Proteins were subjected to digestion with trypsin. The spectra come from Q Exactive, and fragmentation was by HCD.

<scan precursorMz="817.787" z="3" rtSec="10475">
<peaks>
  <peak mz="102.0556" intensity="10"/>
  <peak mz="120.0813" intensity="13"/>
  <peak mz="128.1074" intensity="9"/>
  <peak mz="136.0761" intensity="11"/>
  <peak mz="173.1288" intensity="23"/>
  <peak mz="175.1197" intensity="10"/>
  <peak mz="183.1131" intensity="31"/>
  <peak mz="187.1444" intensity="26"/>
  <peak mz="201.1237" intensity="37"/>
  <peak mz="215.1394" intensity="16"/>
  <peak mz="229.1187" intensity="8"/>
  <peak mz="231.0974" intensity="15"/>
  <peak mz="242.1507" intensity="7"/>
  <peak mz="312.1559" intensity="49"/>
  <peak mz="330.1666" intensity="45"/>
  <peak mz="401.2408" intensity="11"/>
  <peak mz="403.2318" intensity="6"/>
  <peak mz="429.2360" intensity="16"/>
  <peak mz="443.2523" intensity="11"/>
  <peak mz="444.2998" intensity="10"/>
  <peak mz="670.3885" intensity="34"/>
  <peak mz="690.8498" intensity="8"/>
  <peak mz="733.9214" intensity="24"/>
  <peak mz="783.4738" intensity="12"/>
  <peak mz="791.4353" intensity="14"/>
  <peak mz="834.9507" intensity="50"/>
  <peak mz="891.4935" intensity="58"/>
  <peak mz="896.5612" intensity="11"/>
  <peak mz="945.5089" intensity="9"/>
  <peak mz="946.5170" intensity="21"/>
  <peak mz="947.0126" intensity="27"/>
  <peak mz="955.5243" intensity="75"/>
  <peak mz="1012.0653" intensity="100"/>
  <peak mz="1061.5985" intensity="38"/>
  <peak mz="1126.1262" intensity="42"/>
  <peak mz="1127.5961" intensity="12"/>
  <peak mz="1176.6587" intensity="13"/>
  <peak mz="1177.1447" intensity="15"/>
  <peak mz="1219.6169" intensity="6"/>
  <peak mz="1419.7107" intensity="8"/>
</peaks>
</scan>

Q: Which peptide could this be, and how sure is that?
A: VTEVLQLSDALRDDILPELGVR [0.99]

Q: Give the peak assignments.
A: 102.06 -> Imm-E | 173.13 -> a2 | 175.12 -> y1 | 183.11 -> b2-18 | 201.12 -> b2 | 229.12 -> EV internal | 231.10 -> TE internal | 242.15 -> LQ internal | 312.16 -> b3-18 | 330.17 -> b3 | 401.24 -> a4 | 429.24 -> b4 | 443.25 -> TEVL internal | 444.30 -> y4 | 670.39 -> b6 | 733.92 -> y13^2 | 783.47 -> b7 | 791.44 -> y14^2 | 834.95 -> b15^2 | 891.49 -> b16^2 | 896.56 -> y8 | 946.52 -> y17-18^2 | 947.01 -> y17-17^2 | 955.52 -> y17^2 | 1012.07 -> y18^2 | 1061.60 -> y19^2 | 1126.13 -> y20^2 | 1176.66 -> y21^2

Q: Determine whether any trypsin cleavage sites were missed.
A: The peptide has 1, after R12.